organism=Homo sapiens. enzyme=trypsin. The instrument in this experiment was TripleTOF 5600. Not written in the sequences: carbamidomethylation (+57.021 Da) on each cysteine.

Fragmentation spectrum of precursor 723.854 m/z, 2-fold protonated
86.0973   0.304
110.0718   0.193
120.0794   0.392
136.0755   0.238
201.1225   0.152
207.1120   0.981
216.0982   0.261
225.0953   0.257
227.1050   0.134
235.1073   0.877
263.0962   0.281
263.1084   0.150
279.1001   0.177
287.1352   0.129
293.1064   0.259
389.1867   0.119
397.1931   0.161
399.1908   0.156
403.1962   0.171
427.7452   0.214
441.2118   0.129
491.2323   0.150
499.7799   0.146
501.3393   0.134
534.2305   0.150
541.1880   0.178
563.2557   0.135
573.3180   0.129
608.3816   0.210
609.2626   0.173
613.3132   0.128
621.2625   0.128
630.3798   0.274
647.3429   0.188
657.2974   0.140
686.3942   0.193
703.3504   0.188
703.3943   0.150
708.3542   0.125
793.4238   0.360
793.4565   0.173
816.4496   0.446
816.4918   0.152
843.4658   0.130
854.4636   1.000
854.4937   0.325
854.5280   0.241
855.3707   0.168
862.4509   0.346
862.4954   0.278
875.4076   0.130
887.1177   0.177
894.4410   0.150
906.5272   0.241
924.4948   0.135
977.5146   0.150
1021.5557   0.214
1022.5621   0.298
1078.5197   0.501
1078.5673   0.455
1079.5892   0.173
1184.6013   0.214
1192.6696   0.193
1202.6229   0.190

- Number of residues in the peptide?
  A total of 12 residues.

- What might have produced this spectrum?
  {"DFYDIYEVAALK": "high, 99%"}

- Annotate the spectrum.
  - 86.0973: immonium L/I
- 120.0794: immonium F
- 136.0755: immonium Y
- 235.1073: a2
- 501.3393: y5
- 541.1880: b4
- 630.3798: y6
- 906.5272: y8
- 1021.5557: y9
- 1184.6013: y10

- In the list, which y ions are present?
  y5, y6, y8, y9 and y10.

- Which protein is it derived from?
  Two pore channel protein 1 (TPCN1, Q9ULQ1), residues 398 to 409.

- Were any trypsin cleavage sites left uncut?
  Missed cleavages: none.